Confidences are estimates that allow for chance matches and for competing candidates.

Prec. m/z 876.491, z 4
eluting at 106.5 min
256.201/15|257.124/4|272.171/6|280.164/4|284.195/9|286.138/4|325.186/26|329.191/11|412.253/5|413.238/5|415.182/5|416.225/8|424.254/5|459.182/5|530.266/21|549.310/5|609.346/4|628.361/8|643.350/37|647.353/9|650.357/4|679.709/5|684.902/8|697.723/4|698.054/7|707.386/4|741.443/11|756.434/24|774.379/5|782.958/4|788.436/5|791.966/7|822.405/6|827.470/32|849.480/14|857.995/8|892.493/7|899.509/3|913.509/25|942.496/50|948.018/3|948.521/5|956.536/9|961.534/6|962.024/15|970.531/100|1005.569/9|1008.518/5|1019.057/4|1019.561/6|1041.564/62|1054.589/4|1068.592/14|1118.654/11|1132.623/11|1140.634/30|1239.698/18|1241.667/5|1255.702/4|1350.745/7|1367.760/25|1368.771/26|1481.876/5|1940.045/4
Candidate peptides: {"[+57.0215]-IIQHTLEIIHLLTDQNPVQVVVDAIINSGPR": "35%", "IIQH[+57.0215]TLEIIHLLTDQNPVQVVVDAIINSGPR": "10%"}
Too few site-determining ions to place the modification firmly.
Observed mass: 3501.935 Da
Fragment assignments (first sequence): 970.531 is b16(2+), 1041.564 is y10, 942.496 is y9, 643.350 is y6, 827.470 is y8, 1140.634 is y11, 1368.771 is y13 iso1, 325.186 is internal PVQ, 913.509 is b15(2+), 1367.760 is y13, 756.434 is y7, 530.266 is y5, 1239.698 is y12, 256.201 is a2, 962.024 is b16-NH3(2+), 849.480 is b14(2+), 1068.592 is b18(2+), 329.191 is y3, 741.443 is b12(2+), 1118.654 is b9, 1132.623 is b19(2+), 647.353 is b16(3+), 1005.569 is b8, 284.195 is b2, 628.361 is b10(2+), 416.225 is y4, 684.902 is b11(2+), 892.493 is b7, 791.966 is b13(2+), 1019.561 is b17(2+) iso1, 272.171 is y2, 1481.876 is b12, 679.709 is b17(3+), 413.238 is internal VVVD, 412.253 is b3, 424.254 is internal PVQV, 788.436 is b20(3+), 459.182 is internal TDQN, 549.310 is b4, 1255.702 is b10, 650.357 is b5, 1940.045 is b16, 782.958 is b13-H2O(2+), 1019.057 is b17(2+), 286.138 is internal VDA, 609.346 is b15(3+), 257.124 is y5-NH3(2+)

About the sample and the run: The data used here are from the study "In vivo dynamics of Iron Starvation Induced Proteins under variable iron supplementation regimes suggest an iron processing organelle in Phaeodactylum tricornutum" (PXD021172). This sample is of Phaeodactylum tricornutum origin. Conditions of this sample: material: cells. Digestion enzyme: trypsin. Acquisition was done on Q Exactive Plus.